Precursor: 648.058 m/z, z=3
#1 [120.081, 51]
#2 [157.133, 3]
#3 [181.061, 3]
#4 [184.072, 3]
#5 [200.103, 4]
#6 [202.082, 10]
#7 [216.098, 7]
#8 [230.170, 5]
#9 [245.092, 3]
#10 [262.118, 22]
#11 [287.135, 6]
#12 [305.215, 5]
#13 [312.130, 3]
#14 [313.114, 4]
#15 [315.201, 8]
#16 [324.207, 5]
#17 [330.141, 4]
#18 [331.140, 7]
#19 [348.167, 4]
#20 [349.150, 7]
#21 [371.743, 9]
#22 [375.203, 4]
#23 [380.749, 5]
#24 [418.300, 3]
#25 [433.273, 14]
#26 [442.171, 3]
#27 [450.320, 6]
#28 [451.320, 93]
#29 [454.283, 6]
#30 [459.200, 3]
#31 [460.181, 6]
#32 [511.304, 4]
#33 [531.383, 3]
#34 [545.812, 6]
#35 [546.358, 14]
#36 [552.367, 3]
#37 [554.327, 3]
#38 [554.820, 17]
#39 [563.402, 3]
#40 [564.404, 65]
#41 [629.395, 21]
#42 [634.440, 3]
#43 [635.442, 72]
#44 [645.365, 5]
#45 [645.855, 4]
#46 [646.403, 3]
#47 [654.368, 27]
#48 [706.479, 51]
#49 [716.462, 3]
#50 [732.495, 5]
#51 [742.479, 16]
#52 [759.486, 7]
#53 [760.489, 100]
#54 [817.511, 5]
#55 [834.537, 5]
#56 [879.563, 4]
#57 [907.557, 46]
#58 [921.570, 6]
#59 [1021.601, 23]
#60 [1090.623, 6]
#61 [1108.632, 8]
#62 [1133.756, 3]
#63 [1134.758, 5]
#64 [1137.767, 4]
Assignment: (tmtpro)-QLTIFNSQAAIK(tmtpro), 0.99
Chemical formula: C76[13C]14H150N18[15N]4O24 | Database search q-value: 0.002 | Measured neutral mass: 1941.152 Da | Order taken from the database: T3-I4
Explained peaks:
- imm(F), 120.081
- internal NS-18, 184.072
- internal QA, 200.103
- internal NS, 202.082
- internal SQ, 216.098
- internal FN, 262.118
- internal SQA, 287.135
- cleaved tag, 305.215
- internal NSQ-18, 312.130
- internal NSQ, 330.141
- internal FNS-18, 331.140
- internal FNS, 349.150
- internal IFN, 375.203
- b1, 433.273
- y1, 451.320
- b2, 546.358
- y2, 564.404
- b3-18, 629.395
- y3, 635.442
- y4, 706.479
- a4, 732.495
- b4-18, 742.479
- b4, 760.489
- y5-17, 817.511
- y5, 834.537
- a5, 879.563
- b5, 907.557
- y6, 921.570
- b6, 1021.601
- b7-18, 1090.623
- b7, 1108.632

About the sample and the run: In terms of species, the sample is from Mus musculus. Digestion protease: trypsin. The fragmentation method was HCD.